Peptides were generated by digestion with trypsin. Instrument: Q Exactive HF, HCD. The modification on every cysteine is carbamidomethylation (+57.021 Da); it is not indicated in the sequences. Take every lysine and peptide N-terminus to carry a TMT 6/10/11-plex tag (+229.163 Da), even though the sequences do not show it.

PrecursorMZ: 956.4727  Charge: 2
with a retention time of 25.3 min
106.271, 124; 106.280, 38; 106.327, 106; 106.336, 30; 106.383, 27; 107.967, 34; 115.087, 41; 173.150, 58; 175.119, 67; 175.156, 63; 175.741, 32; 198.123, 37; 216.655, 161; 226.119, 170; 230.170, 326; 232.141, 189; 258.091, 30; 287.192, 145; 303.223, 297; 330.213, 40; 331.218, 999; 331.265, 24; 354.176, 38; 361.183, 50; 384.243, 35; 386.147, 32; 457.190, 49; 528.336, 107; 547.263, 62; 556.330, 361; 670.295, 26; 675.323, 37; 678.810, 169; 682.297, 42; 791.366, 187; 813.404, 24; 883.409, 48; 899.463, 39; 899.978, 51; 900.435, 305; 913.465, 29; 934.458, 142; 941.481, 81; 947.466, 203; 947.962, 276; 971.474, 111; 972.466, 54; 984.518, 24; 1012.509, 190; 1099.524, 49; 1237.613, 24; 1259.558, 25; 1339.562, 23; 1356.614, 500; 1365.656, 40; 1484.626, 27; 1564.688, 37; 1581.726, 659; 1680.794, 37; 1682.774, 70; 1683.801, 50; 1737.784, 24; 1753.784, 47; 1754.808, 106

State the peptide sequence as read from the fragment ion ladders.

At charge 2+, a precursor m/z of 956.4727 gives a neutral mass of 1910.931 Da.

With water plus a proton (19.018) as the starting point, the y ladder from the C-terminus reads:
y1 175.119: +156.101 = R
y2 232.141: +57.022 = G
y3 361.183: +129.042 = E
y4 547.263: +186.080 = W
y5 675.323: +128.060 = Q
y7 900.435: +225.112 = a gap that could be P + Q
y8 971.474: +71.039 = A
y9 1099.524: +128.050 = Q
y10 1259.558: +160.034 = C(+57.02)
y11 1356.614: +97.056 = P
y13 1581.726: +225.112 = a gap that could be P + Q
Delta (MH+ - last y): 330.21 = T with the terminal +229.16

With a proton (1.007) as the starting point, the b ladder from the N-terminus reads:
b1 331.218: +330.211 = T with the terminal +229.16
b3 556.330: +225.112 = a gap that could be P + Q
b(n) 941.481: +385.151 = unidentified residues
b(n) 1012.509: +71.028 = A
b(n) 1237.613: +225.104 = a gap that could be P + Q
b(n) 1680.794: +443.181 = unidentified residues
Last b ion to MH+ minus water: 213.13 = a gap that could be G + R

Together the steps give T[225.112]PCQA[225.104]QWEGR, with each open stretch written as its mass.

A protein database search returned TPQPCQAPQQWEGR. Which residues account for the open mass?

The gap of 225.112 is PQ, calculated 225.111.
The gap of 225.104 is PQ, calculated 225.111.
Total: 1910.926 Da calculated, 1910.931 Da from the precursor.

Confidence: 0.99
Annotated peaks: 175.119: y1 | 198.123: PQ-28 internal | 226.119: PQ internal | 230.170: intact tag | 232.141: y2 | 258.091: PC internal | 303.223: a1 | 331.218: b1 | 354.176: PQQ internal | 361.183: y3 | 386.147: QPC internal | 457.190: PCQA internal | 528.336: a3 | 547.263: y4 | 556.330: b3 | 670.295: y11-17^2+ | 675.323: y5 | 678.810: y11^2+ | 682.297: PQPCQA internal | 791.366: y13^2+ | 883.409: y7-17 | 900.435: y7 | 941.481: b6 | 947.466: p-18^2+ | 947.962: p-17^2+ | 971.474: y8 | 984.518: a7 | 1012.509: b7 | 1099.524: y9 | 1237.613: b9 | 1259.558: y10 | 1356.614: y11 | 1564.688: y13-17 | 1581.726: y13 | 1680.794: b12